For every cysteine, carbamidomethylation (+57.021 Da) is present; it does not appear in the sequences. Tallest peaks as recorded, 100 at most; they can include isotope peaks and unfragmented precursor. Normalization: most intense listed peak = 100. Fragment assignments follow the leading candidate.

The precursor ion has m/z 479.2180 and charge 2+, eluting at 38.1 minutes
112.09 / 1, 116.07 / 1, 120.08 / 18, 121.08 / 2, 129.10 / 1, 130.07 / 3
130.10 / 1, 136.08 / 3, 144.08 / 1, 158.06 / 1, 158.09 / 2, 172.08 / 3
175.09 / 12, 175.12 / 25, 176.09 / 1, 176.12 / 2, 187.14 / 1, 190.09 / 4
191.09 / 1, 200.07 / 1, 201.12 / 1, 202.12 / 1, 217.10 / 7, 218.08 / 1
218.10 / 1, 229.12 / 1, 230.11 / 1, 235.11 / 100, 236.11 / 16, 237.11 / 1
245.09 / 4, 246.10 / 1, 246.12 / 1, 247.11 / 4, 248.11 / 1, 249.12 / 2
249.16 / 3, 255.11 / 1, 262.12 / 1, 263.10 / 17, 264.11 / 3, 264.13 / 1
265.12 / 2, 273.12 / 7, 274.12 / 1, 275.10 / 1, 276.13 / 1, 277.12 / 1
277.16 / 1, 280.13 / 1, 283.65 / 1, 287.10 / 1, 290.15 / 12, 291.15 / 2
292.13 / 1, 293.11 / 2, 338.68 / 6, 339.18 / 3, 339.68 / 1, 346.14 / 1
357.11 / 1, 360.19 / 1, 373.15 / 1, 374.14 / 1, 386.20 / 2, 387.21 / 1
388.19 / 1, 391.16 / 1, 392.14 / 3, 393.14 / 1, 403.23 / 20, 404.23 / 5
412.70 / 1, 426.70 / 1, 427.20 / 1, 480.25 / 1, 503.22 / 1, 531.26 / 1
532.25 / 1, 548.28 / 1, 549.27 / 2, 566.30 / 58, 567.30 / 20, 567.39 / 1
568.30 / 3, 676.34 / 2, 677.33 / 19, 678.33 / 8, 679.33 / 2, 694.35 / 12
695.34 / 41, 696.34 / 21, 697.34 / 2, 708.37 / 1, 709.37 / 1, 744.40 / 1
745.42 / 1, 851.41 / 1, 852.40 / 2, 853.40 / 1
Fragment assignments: 175.12: y1, 290.15: y2, 403.23: y3, 566.30: y4, 283.65: y4^2, 695.34: y5, 263.10: b2, 392.14: b3, 158.09: y1-NH3, 273.12: y2-NH3, 386.20: y3-NH3, 548.28: y4-H2O, 549.27: y4-NH3, 677.33: y5-H2O, 412.70: y6-H2O^2, 245.09: b2-H2O, 374.14: b3-H2O, 235.11: a2, 201.12: internal-ID-CO, 229.12: internal-ID, 249.12: internal-FQ(deam)-CO, 249.16: internal-YI-CO, 265.12: internal-Q(deam)Y-CO, 277.12: internal-FQ(deam), 277.16: internal-YI, 293.11: internal-Q(deam)Y, 112.09: immonium R-NH3, 120.08: immonium F, 136.08: immonium Y, 121.08: immonium F M+1, 176.12: y1 M+1, 236.11: a2 M+1, 237.11: a2 M+2, 246.10: b2-H2O M+1, 264.11: b2 M+1, 274.12: y2-NH3 M+1, 291.15: y2 M+1, 387.21: y3-NH3 M+1, 393.14: b3 M+1, 404.23: y3 M+1, 567.30: y4 M+1, 568.30: y4 M+2, 678.33: y5-H2O M+1, 679.33: y5-H2O M+2, 696.34: y5 M+1, 697.34: y5 M+2
Hits:
#1 DFQ(deam)YIDR: medium
#2 DFQYIDR at M+1: very low
The 1 Da shift has two readings: isotope or deamidation.

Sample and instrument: The material is from Homo sapiens. Digestion was done with trypsin. The data were collected using HCD fragmentation.